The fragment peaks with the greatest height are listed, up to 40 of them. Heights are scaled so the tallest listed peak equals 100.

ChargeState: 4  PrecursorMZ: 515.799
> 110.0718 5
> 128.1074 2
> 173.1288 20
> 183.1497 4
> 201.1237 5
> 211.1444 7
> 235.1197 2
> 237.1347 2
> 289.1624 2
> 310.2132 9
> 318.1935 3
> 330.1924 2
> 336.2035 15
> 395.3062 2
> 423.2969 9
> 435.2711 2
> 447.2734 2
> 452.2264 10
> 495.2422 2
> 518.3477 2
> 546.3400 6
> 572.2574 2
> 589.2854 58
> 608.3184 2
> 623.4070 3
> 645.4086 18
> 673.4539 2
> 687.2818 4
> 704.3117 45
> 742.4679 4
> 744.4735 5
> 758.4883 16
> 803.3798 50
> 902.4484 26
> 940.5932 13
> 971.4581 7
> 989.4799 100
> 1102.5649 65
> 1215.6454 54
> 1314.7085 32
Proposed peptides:
#1 TVVVHPIVLLSVVDHYNR, probability 99%
Formula: C95H154N26O25 | Monoisotopic mass: 2059.1578 Da | Source protein: 26S proteasome regulatory subunit, putative (BN1205_016350, B9PHD3) | Location: 35-52 | Residues the ladder does not order: T1-V2, V3-I7, N17-R18
Fragment annotation: [(110.0718, "immonium H"), (173.1288, "a2"), (183.1497, "int. PI-28"), (201.1237, "b2"), (211.1444, "int. PI"), (235.1197, "int. HP"), (237.1347, "int. VH"), (289.1624, "y2"), (310.2132, "int. PIV"), (336.2035, "int. VVH"), (423.2969, "int. PIVL"), (435.2711, "int. VVVH"), (447.2734, "int. VHPI"), (452.2264, "y3"), (495.2422, "y8(2+)"), (572.2574, "y4-17"), (589.2854, "y4"), (687.2818, "y5-17"), (704.3117, "y5"), (803.3798, "y6"), (902.4484, "y7"), (940.5932, "b9-18"), (989.4799, "y8"), (1102.5649, "y9"), (1215.6454, "y10"), (1314.7085, "y11")]

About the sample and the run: The study's record names Homo sapiens and Toxoplasma gondii RH. Conditions of this sample: strain: RH AP2XII-1 mAID / AP2XI-2 mAID; material: infected human foreskin fibroblast cells; genotype: AP2XII-1 and AP2XI-2 conditional double knockdown (auxin-inducible degron); treatment: indole-3-acetic acid (AP2 depletion); time: 48 h; medium: DMEM with 10% fetal bovine serum. Cleaved with trypsin. These spectra were measured on Q Exactive HF.